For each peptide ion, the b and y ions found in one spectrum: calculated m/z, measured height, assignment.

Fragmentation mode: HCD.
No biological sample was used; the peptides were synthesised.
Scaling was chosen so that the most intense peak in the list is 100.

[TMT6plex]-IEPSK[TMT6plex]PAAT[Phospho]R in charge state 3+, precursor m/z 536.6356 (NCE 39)
- 175.119 / 25 (y1)
- 343.254 / 27 (b1)
- 472.297 / 50 (b2)
- 507.323 / 100 (b5^2+)
- 555.850 / 3 (b6^2+)
- 591.368 / 31 (b7^2+)
- 626.887 / 16 (b8^2+)

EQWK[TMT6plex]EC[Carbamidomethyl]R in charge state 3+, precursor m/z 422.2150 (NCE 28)
- 175.119 / 15 (y1)
- 258.108 / 4 (b2)
- 335.150 / 36 (y2)
- 411.229 / 67 (y4^2+)
- 464.192 / 37 (y3)
- 504.268 / 100 (y5^2+)
- 568.298 / 4 (y6^2+)

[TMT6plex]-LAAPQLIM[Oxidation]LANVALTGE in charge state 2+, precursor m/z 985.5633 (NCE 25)
- 205.082 / 7 (y2)
- 306.130 / 43 (y3)
- 343.254 / 7 (b1)
- 414.291 / 14 (b2)
- 419.214 / 36 (y4)
- 485.328 / 57 (b3)
- 490.251 / 36 (y5)
- 589.319 / 7 (y6)
- 703.362 / 7 (y7)
- 710.440 / 21 (b5)
- 823.524 / 43 (b6)
- 936.608 / 100 (b7)
- 1083.643 / 50 (b8)
- 1196.727 / 36 (b9)
- 1267.765 / 57 (b10)
- 1381.807 / 29 (b11)
- 1480.876 / 50 (b12)
- 1551.913 / 29 (b13)

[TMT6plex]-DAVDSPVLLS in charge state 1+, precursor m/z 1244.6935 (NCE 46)
- 345.197 / 100 (b1)
- 416.234 / 52 (b2)
- 515.303 / 17 (b3)
- 630.330 / 46 (b4)
- 717.362 / 7 (b5)
- 814.414 / 3 (b6)

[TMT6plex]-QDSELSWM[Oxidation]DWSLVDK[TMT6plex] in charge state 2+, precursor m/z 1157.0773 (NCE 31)
- 358.229 / 17 (b1)
- 376.276 / 100 (y1)
- 473.256 / 46 (b2)
- 491.303 / 32 (y2)
- 560.288 / 7 (b3)
- 590.371 / 20 (y3)
- 689.330 / 30 (b4)
- 703.455 / 12 (y4)
- 790.487 / 18 (y5)
- 802.414 / 30 (b5)
- 889.446 / 23 (b6)
- 976.567 / 42 (y6)
- 1075.526 / 8 (b7)
- 1091.593 / 10 (y7)
- 1222.561 / 3 (b8)
- 1238.629 / 2 (y8)
- 1337.588 / 12 (b9)
- 1424.708 / 3 (y9)
- 1511.740 / 3 (y10)

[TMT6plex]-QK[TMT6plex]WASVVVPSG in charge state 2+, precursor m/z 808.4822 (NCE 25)
- 260.124 / 18 (y3)
- 359.193 / 3 (y4)
- 530.321 / 1 (b5^2+)
- 579.855 / 8 (b6^2+)
- 629.390 / 35 (b7^2+)
- 678.924 / 100 (b8^2+)
- 727.450 / 1 (b9^2+)
- 770.966 / 2 (b10^2+)
- 1158.703 / 1 (b6)
- 1257.772 / 3 (b7)
- 1356.840 / 9 (b8)

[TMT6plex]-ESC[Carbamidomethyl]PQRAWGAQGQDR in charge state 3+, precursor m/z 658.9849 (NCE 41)
- 175.119 / 100 (y1)
- 290.146 / 5 (y2)
- 359.213 / 19 (b1)
- 446.245 / 16 (b2)
- 475.226 / 15 (y4)
- 494.248 / 22 (b6^2+)
- 529.766 / 10 (b7^2+)
- 603.284 / 10 (y5)
- 606.275 / 100 (b3)
- 622.806 / 7 (b8^2+)
- 651.317 / 26 (b9^2+)
- 674.322 / 14 (y6)
- 685.340 / 17 (y12^2+)
- 686.835 / 29 (b10^2+)
- 731.343 / 76 (y7)
- 750.864 / 15 (b11^2+)
- 765.355 / 9 (y13^2+)
- 779.375 / 18 (b12^2+)
- 808.871 / 29 (y14^2+)
- 831.387 / 19 (b5)
- 900.918 / 33 (b14^2+)
- 917.422 / 53 (y8)
- 988.460 / 53 (y9)

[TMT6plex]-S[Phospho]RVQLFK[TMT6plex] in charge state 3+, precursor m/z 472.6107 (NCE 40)
- 262.176 / 7 (y2^2+)
- 277.138 / 7 (b2^2+)
- 326.673 / 2 (b3^2+)
- 376.276 / 73 (y1)
- 390.702 / 5 (b4^2+)
- 397.169 / 3 (b1)
- 447.244 / 2 (b5^2+)
- 510.332 / 8 (y6^2+)
- 523.344 / 100 (y2)
- 636.428 / 33 (y3)
- 652.338 / 2 (b3)
- 764.487 / 8 (y4)
- 863.555 / 6 (y5)

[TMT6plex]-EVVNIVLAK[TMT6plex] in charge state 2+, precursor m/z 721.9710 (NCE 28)
- 359.213 / 92 (b1)
- 376.276 / 93 (y1)
- 447.313 / 99 (y2)
- 458.281 / 100 (b2)
- 557.350 / 76 (b3)
- 560.397 / 81 (y3)
- 659.465 / 85 (y4)
- 671.393 / 52 (b4)
- 772.549 / 21 (y5)
- 784.477 / 58 (b5)
- 883.545 / 36 (b6)
- 886.592 / 39 (y6)
- 985.661 / 26 (y7)
- 996.629 / 26 (b7)
- 1067.666 / 16 (b8)
- 1084.729 / 15 (y8)

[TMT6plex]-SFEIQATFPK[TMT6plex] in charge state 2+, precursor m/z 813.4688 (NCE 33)
- 317.202 / 18 (b1)
- 376.276 / 33 (y1)
- 464.271 / 12 (b2)
- 473.328 / 100 (y2)
- 593.313 / 58 (b3)
- 620.397 / 18 (y3)
- 706.397 / 35 (b4)
- 721.445 / 15 (y4)
- 792.482 / 22 (y5)
- 834.456 / 27 (b5)
- 905.493 / 20 (b6)
- 920.540 / 25 (y6)
- 1006.541 / 24 (b7)
- 1033.624 / 15 (y7)
- 1153.609 / 17 (b8)
- 1162.667 / 6 (y8)

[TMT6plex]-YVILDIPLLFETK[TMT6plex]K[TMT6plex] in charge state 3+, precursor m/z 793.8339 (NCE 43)
- 367.270 / 2 (y2^2+)
- 376.276 / 39 (y1)
- 393.234 / 58 (b1)
- 417.794 / 6 (y3^2+)
- 482.316 / 2 (y4^2+)
- 492.302 / 54 (b2)
- 555.850 / 4 (y5^2+)
- 605.386 / 44 (b3)
- 612.392 / 7 (y6^2+)
- 717.460 / 19 (y8^2+)
- 718.470 / 17 (b4)
- 733.534 / 6 (y2)
- 831.516 / 2 (y10^2+)
- 833.497 / 100 (b5)
- 946.581 / 21 (b6)
- 963.624 / 9 (y4)
- 1110.692 / 9 (y5)
- 1223.776 / 5 (y6)
- 1336.860 / 2 (y7)
- 1433.913 / 5 (y8)